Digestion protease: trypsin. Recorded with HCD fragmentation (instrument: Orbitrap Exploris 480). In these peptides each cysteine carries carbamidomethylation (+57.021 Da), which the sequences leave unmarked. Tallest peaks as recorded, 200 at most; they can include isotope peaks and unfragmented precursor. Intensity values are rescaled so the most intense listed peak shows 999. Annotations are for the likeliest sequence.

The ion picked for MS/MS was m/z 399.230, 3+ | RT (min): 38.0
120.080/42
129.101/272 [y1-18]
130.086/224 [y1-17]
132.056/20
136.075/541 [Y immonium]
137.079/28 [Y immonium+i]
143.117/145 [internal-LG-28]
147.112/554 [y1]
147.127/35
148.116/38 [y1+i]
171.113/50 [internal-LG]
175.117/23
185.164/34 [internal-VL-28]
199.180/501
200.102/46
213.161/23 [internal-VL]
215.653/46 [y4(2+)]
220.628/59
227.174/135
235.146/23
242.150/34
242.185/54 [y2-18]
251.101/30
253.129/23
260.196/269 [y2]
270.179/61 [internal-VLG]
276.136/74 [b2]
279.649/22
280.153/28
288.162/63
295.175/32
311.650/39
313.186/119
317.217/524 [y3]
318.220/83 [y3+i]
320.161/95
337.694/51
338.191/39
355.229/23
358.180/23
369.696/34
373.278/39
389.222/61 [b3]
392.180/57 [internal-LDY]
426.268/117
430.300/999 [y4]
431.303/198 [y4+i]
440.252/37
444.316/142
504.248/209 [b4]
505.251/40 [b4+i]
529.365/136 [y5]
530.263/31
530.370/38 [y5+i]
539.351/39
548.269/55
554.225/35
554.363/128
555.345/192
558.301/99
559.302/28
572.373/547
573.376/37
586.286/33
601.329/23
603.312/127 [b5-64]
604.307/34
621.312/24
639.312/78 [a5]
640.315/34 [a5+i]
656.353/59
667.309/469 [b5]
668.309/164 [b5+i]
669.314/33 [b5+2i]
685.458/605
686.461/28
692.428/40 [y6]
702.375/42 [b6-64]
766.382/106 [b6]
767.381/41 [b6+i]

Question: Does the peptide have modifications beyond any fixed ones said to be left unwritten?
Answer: Yes, namely oxidation on M1.

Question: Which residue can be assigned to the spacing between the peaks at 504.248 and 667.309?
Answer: The difference is 163.061, which corresponds to tyrosine (Y), residue mass 163.063.

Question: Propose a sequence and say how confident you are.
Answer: M[Oxidation]KLDYVLGLK 99%

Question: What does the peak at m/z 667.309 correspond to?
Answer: The annotation at m/z 667.309 is b5, which stands for the first 5 residues (MKLDY), charge 1+.

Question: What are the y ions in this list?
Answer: y1, y2, y3, y4, y5 and y6.

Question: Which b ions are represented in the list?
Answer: b2, b3, b4, b5 and b6.